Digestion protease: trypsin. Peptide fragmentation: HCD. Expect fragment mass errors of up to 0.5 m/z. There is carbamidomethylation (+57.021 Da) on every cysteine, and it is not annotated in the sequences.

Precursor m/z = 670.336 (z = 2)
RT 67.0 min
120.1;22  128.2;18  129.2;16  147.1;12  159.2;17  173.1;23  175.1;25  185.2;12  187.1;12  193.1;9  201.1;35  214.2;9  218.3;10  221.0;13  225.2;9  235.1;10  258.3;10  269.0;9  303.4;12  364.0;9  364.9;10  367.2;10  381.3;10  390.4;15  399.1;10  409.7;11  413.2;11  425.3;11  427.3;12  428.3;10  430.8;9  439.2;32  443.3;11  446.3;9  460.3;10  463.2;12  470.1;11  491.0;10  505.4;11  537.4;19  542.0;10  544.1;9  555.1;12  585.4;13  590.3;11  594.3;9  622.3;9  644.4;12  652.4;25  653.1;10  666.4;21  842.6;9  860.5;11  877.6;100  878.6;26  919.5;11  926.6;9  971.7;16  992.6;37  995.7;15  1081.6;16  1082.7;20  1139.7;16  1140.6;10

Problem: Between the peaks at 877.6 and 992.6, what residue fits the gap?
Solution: The spacing comes out at 115.0. That corresponds to aspartate (D), residue mass 115.0.

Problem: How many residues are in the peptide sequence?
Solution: Number of residues: 11.

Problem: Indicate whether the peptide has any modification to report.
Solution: No reportable modification.

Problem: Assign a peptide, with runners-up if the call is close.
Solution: VTFDPNQISYR
Reliability: 0.99

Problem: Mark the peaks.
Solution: 175.1 [y1], 425.3 [y3], 666.4 [y5], 877.6 [y7], 439.2 [y7^2], 992.6 [y8], 1139.7 [y9], 201.1 [b2], 463.2 [b4], 860.5 [y7-NH3], 173.1 [a2], 120.1 [imm. F], 878.6 [y7 13C], 1140.6 [y9 13C]

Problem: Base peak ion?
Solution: The peak at m/z 877.6 is the ion y7, which here means the last 7 residues (PNQISYR), charge 1+.

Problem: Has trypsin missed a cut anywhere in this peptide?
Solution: It has none.